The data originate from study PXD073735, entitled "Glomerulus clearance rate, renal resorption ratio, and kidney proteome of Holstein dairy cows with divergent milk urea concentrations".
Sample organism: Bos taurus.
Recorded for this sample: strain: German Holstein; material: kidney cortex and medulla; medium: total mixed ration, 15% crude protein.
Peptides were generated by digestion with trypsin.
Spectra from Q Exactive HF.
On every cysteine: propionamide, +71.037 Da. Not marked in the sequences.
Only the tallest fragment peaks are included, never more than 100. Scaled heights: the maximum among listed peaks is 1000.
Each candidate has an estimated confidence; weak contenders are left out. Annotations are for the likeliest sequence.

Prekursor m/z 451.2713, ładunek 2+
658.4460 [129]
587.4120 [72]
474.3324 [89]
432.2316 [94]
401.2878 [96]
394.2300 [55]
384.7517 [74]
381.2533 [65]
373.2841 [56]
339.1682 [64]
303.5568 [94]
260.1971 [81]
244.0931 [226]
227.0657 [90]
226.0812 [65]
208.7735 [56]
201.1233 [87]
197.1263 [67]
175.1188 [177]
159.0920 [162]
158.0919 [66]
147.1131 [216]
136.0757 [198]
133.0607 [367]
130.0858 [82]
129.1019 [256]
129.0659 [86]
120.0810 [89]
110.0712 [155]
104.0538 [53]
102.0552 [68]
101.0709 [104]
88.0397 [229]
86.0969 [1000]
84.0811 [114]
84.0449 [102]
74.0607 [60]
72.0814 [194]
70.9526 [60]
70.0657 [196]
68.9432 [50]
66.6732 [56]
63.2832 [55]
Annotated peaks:
mz,ion
147.1131,y1
260.1971,y2
373.2841,y3
474.3324,y4
587.4120,y5
658.4460,y6
244.0931,b2
129.1019,y1-H2O
130.0858,y1-NH3
384.7517,y7-H2O²⁺
226.0812,b2-H2O
227.0657,b2-NH3
88.0397,a1
74.0607,immonium T
84.0449,immonium Q-NH3
84.0811,immonium K-NH3
86.0969,immonium L/I
101.0709,immonium Q
First choice: DQAITLLK
ID confidence: 0.99
Close rivals: none close
Mods: none
Mass error: +0.0 ppm
Matched intensity: 53%
Backbone bonds with an ion: 6 of 7
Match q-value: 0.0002
Protein match: Tensin 2 (TNS2, A0AAA9RZF9)
Observed mass: 900.528 Da